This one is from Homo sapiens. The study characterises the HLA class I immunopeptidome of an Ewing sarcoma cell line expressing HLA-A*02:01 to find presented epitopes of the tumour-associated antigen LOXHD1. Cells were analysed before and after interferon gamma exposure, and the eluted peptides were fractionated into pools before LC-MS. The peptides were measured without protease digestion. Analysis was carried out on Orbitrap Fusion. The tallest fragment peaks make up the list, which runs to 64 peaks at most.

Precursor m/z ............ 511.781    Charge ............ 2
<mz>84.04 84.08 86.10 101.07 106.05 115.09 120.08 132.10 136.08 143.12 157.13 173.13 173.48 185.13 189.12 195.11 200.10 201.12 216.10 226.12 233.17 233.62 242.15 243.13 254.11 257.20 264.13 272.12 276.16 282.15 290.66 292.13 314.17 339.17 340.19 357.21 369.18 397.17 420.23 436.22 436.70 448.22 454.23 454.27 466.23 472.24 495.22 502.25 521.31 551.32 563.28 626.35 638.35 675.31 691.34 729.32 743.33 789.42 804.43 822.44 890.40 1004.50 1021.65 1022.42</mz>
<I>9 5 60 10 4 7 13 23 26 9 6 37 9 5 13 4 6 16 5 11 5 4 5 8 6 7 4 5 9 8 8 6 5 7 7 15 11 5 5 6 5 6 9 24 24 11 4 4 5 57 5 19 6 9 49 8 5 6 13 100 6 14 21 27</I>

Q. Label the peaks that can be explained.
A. [(84.04, "immonium Q-NH3"), (86.10, "immonium L/I"), (101.07, "immonium Q"), (132.10, "y1"), (173.13, "a2"), (195.11, "PP internal"), (201.12, "b2"), (226.12, "PQ internal"), (242.15, "y2-H2O"), (243.13, "y2-NH3"), (254.11, "PSS-H2O internal"), (264.13, "SPP-H2O internal"), (272.12, "PSS internal"), (282.15, "SPP internal"), (340.19, "y3-NH3"), (357.21, "y3"), (369.18, "PSSP internal"), (420.23, "PPPQ internal"), (454.23, "b5-H2O"), (454.27, "y4"), (466.23, "PSSPP internal"), (472.24, "b5"), (551.32, "y5"), (563.28, "PSSPPP internal"), (638.35, "y6"), (804.43, "y8-H2O"), (822.44, "y8")]

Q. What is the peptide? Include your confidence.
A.
* SLPSSPPPQL (very strong, 99%)

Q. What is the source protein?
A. Nuclear pore complex protein Nup88 (NUP88, Q99567), residues 46 to 55.